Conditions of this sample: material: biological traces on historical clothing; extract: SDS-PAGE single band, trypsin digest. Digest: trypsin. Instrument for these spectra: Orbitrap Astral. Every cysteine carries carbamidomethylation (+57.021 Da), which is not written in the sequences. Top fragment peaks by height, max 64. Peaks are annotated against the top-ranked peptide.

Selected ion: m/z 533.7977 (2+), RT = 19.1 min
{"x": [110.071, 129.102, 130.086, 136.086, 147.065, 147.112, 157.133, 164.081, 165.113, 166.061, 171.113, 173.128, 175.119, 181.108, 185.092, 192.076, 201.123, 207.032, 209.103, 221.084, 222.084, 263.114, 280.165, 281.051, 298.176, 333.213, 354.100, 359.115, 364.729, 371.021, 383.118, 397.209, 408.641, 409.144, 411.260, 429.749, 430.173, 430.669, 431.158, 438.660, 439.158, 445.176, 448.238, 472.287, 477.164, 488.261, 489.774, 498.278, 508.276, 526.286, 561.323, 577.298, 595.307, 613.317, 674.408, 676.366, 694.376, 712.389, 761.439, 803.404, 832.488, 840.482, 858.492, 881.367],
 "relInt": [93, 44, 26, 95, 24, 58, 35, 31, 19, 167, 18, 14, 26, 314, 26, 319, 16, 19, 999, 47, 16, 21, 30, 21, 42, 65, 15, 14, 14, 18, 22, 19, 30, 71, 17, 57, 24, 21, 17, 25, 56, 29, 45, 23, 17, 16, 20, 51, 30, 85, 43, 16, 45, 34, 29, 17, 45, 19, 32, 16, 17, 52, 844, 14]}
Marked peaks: y(1) = 147.112 | y(3) = 333.213 | y(4) = 448.238 | y(5) = 561.323 | y(6) = 674.408 | y(7) = 761.439 | y(8) = 858.492 | y(8) 2+ = 429.749 | y(9) 2+ = 498.278 | b(2) = 209.103 | y(1)-H2O = 129.102 | y(1)-NH3 = 130.086 | y(8)-H2O = 840.482 | b(5)-H2O = 488.261 | b(8)-H2O = 803.404 | a(2) = 181.108 | int(SI-CO) = 173.128 | int(PS) = 185.092 | int(SI) = 201.123 | int(PSI-H2O) = 280.165 | int(PSI) = 298.176 | int(PSIL) = 411.260 | int(PSILD) = 526.286 | int(PSILDS) = 613.317 | Imm-H = 110.071
What it could be: {"AHPSILDSVK": "almost certain, 99%"}
Modifications: none | Elemental formula: C47H79N13O15 | Monoisotopic mass: 1065.5819 Da | Mass error: -0.9 ppm | Share of listed intensity explained: 67%